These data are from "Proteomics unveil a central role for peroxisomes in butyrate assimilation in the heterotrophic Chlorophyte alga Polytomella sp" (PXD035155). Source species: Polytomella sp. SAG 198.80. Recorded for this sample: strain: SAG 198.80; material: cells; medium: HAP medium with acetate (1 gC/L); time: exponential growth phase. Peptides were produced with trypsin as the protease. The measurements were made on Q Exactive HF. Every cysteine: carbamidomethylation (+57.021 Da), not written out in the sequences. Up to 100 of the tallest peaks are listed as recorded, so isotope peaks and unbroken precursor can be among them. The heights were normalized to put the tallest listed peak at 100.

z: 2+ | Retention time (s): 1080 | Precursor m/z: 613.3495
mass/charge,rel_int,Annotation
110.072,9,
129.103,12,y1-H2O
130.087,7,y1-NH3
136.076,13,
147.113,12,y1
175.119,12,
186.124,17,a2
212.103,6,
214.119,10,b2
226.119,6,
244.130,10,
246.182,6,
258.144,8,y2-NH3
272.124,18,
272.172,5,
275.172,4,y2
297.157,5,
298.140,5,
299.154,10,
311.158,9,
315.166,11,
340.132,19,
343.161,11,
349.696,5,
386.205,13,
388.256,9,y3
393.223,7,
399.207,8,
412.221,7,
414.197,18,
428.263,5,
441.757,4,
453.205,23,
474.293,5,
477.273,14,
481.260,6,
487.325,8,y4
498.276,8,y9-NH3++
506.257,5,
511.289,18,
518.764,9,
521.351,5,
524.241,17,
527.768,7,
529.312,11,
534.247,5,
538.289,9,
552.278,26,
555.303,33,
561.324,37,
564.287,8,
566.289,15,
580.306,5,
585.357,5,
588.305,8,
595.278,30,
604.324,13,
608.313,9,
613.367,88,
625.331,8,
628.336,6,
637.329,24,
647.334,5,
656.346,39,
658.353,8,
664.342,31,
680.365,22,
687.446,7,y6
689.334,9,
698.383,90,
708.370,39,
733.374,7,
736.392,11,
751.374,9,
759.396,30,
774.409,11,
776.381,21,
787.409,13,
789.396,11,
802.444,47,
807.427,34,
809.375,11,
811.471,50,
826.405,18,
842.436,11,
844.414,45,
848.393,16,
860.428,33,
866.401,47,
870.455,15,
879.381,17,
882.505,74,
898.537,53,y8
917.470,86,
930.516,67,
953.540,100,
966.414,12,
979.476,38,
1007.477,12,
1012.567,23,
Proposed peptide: NVNPNSLVIQK
Match confidence: fairly high, 90%
Next best: n/a
PTMs: none; Molecular formula: C53H92N16O17; Precursor mass error: +1.5 ppm; Explained intensity: 8%; Bond coverage: 7 of 10; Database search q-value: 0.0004; Protein: Prolyl endopeptidase (PPAR00522_LOCUS1010, A0A7S0Y9S1); Order taken from the database: N1-V2, P4-N5, S6-L7